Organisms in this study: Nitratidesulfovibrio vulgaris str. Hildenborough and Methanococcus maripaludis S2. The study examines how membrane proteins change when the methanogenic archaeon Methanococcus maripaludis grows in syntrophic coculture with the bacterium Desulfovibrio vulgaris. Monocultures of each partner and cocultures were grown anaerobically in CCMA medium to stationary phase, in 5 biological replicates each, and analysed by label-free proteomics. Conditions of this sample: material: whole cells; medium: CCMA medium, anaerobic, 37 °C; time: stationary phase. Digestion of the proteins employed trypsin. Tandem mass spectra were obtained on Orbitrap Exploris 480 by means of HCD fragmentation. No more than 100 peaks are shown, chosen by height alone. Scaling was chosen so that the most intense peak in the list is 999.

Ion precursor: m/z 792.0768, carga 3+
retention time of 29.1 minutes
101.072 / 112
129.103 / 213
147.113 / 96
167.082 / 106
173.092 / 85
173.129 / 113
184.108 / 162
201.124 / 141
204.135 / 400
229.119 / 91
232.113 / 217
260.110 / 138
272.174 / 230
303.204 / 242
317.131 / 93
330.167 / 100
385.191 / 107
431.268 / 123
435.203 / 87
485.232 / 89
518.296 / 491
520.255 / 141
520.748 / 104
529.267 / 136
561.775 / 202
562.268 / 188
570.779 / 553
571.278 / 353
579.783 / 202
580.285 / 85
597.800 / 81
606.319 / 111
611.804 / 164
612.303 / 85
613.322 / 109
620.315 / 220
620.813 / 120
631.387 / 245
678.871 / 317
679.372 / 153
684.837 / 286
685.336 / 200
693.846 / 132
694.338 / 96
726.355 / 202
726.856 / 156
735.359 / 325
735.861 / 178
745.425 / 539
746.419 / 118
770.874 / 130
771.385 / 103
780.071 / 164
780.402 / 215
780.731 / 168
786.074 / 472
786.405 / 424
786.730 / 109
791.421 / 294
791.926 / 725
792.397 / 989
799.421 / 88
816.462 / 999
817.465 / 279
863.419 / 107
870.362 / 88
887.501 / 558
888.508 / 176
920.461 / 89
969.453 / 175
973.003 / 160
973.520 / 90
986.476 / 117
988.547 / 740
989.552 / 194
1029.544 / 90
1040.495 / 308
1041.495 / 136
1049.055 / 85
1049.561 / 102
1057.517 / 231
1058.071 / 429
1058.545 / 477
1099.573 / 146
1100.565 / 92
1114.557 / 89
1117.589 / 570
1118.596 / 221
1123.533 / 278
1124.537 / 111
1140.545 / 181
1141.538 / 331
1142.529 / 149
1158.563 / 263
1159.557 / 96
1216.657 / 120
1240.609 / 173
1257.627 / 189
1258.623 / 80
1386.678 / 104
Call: QMGLGERDVATVETAANLSQVGK
P(correct): 99%
Elemental formula: C98H168N30O36S | Theoretical neutral mass: 2373.1958 Da | Matched intensity: 70% | Bond coverage: 17 of 22 | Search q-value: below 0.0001 | Protein: HD domain/sensory box protein (DVU_1020, Q72DA9) | Location: 541-563 | Organism: Nitratidesulfovibrio vulgaris | Neutral mass: 2373.209 Da
Labelled peaks: a_1 = 101.072; y_1-H2O = 129.103; y_1 = 147.113; int AT = 173.092; int TV-CO = 173.129; int TV = 201.124; y_2 = 204.135; int VE = 229.119; a_2 = 232.113; b_2 = 260.110; y_3 = 303.204; b_3 = 317.131; int TVE = 330.167; y_4 = 431.268; b_8-H2O++ = 435.203; b_9-NH3++ = 485.232; y_5 = 518.296; b_10-H2O++ = 520.255; b_10-NH3++ = 520.748; b_10++ = 529.267; b_11-H2O++ = 570.779; b_11-H2O++ isotope = 571.278; b_11++ = 579.783; b_11++ isotope = 580.285; b_12-H2O++ = 620.315; b_12-H2O++ isotope = 620.813; y_6 = 631.387; b_13-H2O++ = 684.837; b_13-H2O++ isotope = 685.336; b_13++ = 693.846; b_14-H2O++ = 735.359; b_14-H2O++ isotope = 735.861; y_7 = 745.425; b_15-H2O++ = 770.874; p-H2O+++ = 786.074; p-H2O+++ isotope = 786.405; y_8-NH3 = 799.421; y_8 = 816.462; y_8 isotope = 817.465; b_17-H2O++ = 863.419; y_9 = 887.501; y_9 isotope = 888.508; b_18-NH3++ = 920.461; b_9-NH3 = 969.453; y_19++ = 973.003; b_9 = 986.476; y_10 = 988.547; y_10 isotope = 989.552; y_20++ = 1029.544; b_10-NH3 = 1040.495; b_10-NH3 isotope = 1041.495; y_21-H2O++ = 1049.055; y_21-H2O++ isotope = 1049.561; b_10 = 1057.517; y_21++ = 1058.071; y_11-H2O = 1099.573; b_22++ = 1114.557; y_11 = 1117.589; y_11 isotope = 1118.596; b_11-H2O = 1140.545; b_11-NH3 = 1141.538; b_11 = 1158.563; b_11 isotope = 1159.557; y_12 = 1216.657; b_12-NH3 = 1240.609; b_12 = 1257.627; b_12 isotope = 1258.623; b_13 = 1386.678